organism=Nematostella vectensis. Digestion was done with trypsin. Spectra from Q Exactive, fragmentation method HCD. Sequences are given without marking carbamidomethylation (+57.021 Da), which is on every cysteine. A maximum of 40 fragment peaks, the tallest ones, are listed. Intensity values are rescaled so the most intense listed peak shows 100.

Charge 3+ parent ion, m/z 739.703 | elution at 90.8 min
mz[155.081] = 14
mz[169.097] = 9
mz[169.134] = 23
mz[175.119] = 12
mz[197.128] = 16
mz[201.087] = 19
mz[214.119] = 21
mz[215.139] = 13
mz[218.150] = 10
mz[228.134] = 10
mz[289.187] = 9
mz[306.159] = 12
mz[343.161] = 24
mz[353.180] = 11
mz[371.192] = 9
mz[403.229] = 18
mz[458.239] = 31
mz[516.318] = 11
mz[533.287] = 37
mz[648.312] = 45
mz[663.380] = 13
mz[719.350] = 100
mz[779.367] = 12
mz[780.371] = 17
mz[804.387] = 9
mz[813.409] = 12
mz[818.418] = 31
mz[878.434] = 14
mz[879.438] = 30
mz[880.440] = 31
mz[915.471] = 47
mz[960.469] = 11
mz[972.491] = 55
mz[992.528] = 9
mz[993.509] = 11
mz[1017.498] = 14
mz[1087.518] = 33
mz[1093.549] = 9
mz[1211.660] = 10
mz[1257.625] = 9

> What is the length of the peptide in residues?
Residues: 21.

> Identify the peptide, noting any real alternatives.
* AAAEVNKEFGLDGPVADNIMR (0.99)

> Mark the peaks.
| m/z | ion |
|---|---|
| 155.081 | int GP |
| 169.134 | int PV-CO |
| 175.119 | y1 |
| 197.128 | int PV |
| 201.087 | int AE |
| 214.119 | b3 |
| 228.134 | int NI |
| 306.159 | y2 |
| 343.161 | b4 |
| 371.192 | int AAEV |
| 458.239 | y8²⁺ |
| 533.287 | y4 |
| 648.312 | y5 |
| 719.350 | y6 |
| 813.409 | b8 |
| 818.418 | y7 |
| 879.438 | y16-H2O²⁺ |
| 915.471 | y8 |
| 960.469 | b9 |
| 972.491 | y9 |
| 1017.498 | b10 |
| 1087.518 | y10 |
| 1257.625 | y12 |

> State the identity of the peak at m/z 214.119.
The peak at m/z 214.119 belongs to b3, i.e. the first 3 residues (AAA), charge 1+.

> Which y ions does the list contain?
y1, y2, y4, y5, y6, y7, y8, y9, y10 and y12.